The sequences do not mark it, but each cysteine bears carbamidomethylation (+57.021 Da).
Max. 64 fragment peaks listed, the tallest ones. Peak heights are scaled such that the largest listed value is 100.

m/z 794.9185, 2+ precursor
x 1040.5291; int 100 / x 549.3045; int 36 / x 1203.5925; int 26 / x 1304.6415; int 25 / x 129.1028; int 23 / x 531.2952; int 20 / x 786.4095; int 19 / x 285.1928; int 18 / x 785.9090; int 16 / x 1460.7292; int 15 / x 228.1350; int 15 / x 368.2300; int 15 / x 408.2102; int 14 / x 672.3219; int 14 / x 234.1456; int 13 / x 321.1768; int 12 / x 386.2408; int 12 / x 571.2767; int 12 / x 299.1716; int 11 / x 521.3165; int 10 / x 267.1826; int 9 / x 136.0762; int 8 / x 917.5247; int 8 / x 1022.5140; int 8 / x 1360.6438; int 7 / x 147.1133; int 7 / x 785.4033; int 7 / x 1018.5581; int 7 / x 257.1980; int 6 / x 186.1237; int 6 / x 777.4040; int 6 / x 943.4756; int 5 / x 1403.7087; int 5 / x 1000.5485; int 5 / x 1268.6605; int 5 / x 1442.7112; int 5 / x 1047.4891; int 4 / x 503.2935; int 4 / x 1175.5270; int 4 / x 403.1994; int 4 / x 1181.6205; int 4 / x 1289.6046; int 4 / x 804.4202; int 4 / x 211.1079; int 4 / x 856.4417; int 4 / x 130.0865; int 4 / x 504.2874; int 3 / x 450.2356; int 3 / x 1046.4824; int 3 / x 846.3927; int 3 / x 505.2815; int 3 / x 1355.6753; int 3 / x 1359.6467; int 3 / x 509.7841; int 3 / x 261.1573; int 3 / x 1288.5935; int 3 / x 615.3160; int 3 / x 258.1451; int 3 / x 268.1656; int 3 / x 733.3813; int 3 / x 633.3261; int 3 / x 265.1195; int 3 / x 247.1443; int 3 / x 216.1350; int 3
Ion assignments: y1 +K = 147.1133 | y2 +S = 234.1456 | y3 +S = 321.1768 | y4 +S = 408.2102 | y5 +Y = 571.2767 | y6 +T = 672.3219 | y7 +L = 785.4033 | y8 +A = 856.4417 | y9 +S = 943.4756 | y10 +P = 1040.5291 | y11 +Y = 1203.5925 | y12 +T = 1304.6415 | y13 +V = 1403.7087 | y14 +G = 1460.7292 | b2 +KG = 186.1237 | b3 +V = 285.1928 | b4 +T = 386.2408 | b5 +Y = 549.3045 | b8 +PSA = 804.4202 | b10 +LT = 1018.5581 | b10(2+) = 509.7841 | b11 +Y = 1181.6205 | b12 +S = 1268.6605 | b13 +S = 1355.6753 | b14 +S = 1442.7112 | y1-H2O = 129.1028 | y1-NH3 = 130.0865 | y2-H2O = 216.1350 | y10-H2O = 1022.5140 | b3-H2O = 267.1826 | b3-NH3 = 268.1656 | b4-H2O = 368.2300 | b5-H2O = 531.2952 | b10-H2O = 1000.5485 | a3 = 257.1980 | p-H2O(2+) = 785.9090 | p-NH3(2+) = 786.4095 | int(GVT) = 258.1451 | int(TY) = 265.1195 | int(PSALTY) = 633.3261 | Y immonium = 136.0762
Potential peptides:
* KGVTYPSALTYSSSK, 99%
Theoretical neutral mass: 1587.8144 Da | Bonds covered: 14 of 14 | From protein: Vitrin (VIT, Q6UXI7) | Position in protein: 142-156 | Species: Homo sapiens

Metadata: Sample origin: Homo sapiens. Protein digestion was performed with trypsin. These are HCD spectra.